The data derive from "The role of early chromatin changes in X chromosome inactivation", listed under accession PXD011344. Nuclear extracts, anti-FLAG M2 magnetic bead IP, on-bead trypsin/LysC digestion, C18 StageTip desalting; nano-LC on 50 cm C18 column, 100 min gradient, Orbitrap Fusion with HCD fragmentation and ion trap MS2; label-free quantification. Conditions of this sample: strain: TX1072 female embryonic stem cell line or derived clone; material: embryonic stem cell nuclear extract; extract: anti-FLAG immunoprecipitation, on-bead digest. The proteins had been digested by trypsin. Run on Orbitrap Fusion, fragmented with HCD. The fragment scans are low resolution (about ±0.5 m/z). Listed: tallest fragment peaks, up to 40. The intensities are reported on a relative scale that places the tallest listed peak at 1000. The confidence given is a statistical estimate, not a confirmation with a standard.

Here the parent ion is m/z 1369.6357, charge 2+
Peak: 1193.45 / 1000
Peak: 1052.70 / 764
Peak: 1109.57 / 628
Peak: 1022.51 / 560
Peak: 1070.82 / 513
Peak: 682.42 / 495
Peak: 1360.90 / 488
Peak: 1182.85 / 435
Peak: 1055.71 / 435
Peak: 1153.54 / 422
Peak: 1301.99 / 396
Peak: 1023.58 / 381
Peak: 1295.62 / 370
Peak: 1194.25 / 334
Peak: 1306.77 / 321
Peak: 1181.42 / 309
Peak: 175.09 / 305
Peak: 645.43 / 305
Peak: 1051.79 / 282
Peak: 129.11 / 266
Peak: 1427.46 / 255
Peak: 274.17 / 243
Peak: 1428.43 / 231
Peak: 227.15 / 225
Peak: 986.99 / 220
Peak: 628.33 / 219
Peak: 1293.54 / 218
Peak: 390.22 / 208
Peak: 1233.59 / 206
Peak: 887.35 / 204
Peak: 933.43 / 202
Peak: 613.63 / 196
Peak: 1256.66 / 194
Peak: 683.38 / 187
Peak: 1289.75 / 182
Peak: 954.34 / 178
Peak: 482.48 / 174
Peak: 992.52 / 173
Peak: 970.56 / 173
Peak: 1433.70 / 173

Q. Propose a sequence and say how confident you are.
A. LIFFDGEEAFHHWSPQDSLYGSR
Chance of being right: 99%
Other contenders: nothing close

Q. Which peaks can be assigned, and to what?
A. 175.09 is y1, 227.15 is b2, 682.42 is y6, 683.38 is y6 isotope, 933.43 is b8-H2O, 1022.51 is y9 or b9, 1109.57 is y10, 1182.85 is y20^2+, 1256.66 is y21^2+, 1295.62 is y11, 1306.77 is b11, 1360.90 is prec-H2O^2+

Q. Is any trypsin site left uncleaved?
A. No missed sites.

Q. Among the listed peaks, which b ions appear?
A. b2 and b11.

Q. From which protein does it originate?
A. Glutaminyl-peptide cyclotransferase (Qpct, Q9CYK2), residues 196 to 218.